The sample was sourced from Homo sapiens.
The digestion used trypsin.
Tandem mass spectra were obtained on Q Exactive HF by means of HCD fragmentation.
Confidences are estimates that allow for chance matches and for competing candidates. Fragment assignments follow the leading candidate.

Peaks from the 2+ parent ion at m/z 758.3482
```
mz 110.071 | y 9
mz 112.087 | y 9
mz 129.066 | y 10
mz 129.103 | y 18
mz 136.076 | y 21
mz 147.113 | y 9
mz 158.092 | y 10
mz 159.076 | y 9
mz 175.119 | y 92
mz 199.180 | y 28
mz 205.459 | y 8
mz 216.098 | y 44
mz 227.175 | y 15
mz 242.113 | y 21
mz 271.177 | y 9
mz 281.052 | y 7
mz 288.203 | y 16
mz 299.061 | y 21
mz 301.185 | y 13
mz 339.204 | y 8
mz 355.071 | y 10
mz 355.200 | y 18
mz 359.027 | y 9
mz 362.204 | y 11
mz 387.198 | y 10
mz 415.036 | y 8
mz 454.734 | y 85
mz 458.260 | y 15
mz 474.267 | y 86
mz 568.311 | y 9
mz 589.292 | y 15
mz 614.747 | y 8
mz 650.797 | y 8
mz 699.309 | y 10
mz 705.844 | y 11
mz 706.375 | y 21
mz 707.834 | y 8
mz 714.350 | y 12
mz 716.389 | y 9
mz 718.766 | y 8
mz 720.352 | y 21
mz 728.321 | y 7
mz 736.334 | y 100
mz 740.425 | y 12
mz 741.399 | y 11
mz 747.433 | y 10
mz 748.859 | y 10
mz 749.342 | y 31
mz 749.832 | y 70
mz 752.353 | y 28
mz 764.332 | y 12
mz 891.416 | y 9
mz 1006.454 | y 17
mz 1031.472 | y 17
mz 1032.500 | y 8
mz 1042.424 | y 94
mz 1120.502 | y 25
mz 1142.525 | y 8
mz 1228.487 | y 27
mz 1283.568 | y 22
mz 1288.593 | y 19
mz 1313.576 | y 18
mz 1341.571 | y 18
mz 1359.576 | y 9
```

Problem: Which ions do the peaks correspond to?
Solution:
175.119	y1+
288.203	y2+
474.267	y3+
589.292	y4+
752.353	y5+
454.734	y6++
650.797	y9++
216.098	b2+
764.332	b6+
1042.424	b8+
1228.487	b9+
614.747	b9++
1341.571	b10+
158.092	y1-NH3+
271.177	y2-NH3+
1006.454	y7-NH3+
1120.502	y8-NH3+
1283.568	y9-NH3+
699.309	y10-NH3++
736.334	a6+
1313.576	a10+
749.342	parent-H2O++
749.832	parent-NH3++
112.087	imm R-NH3
136.076	imm Y

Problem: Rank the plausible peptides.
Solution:
1) TNYNDRYDE(+57.02)IR: very likely, 90%